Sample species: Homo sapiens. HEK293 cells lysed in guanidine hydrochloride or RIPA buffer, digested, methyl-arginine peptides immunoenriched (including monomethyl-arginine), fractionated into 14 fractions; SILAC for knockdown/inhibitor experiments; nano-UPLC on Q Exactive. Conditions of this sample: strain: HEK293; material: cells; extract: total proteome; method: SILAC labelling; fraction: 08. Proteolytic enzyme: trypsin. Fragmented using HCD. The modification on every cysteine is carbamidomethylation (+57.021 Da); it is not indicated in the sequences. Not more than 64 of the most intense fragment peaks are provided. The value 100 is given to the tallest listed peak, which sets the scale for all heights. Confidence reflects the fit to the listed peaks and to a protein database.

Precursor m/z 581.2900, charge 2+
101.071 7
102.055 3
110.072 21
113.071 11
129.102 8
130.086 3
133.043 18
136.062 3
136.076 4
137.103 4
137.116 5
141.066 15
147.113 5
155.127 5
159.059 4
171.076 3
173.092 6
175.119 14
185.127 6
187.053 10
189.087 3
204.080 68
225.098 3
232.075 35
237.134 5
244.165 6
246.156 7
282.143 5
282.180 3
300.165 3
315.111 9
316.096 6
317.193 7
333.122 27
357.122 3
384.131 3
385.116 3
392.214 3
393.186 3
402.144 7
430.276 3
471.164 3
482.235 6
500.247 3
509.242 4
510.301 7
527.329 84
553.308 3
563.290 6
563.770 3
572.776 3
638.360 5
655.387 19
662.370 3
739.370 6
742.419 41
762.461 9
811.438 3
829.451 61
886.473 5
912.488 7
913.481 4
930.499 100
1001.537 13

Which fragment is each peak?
[(930.499, "y9+"), (527.329, "y5+"), (204.080, "a2+"), (829.451, "y8+"), (742.419, "y7+"), (232.075, "b2+"), (333.122, "b3+"), (655.387, "y6+"), (133.043, "a1+"), (175.119, "y1+"), (1001.537, "y10+"), (315.111, "b3-H2O+"), (246.156, "y2+"), (317.193, "y3+"), (510.301, "y5-NH3+"), (912.488, "y9-H2O+"), (402.144, "b4-H2O+"), (101.071, "immonium Q"), (185.127, "int LA"), (173.092, "int AT"), (638.360, "y6-NH3+"), (913.481, "y9-NH3+"), (282.180, "int PLA"), (430.276, "y4+"), (171.076, "int TS-H2O"), (572.776, "precursor-NH3++"), (811.438, "y8-H2O+"), (189.087, "int TS"), (300.165, "y3-NH3+")]

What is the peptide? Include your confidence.
CATSSQPLAAR
How sure: high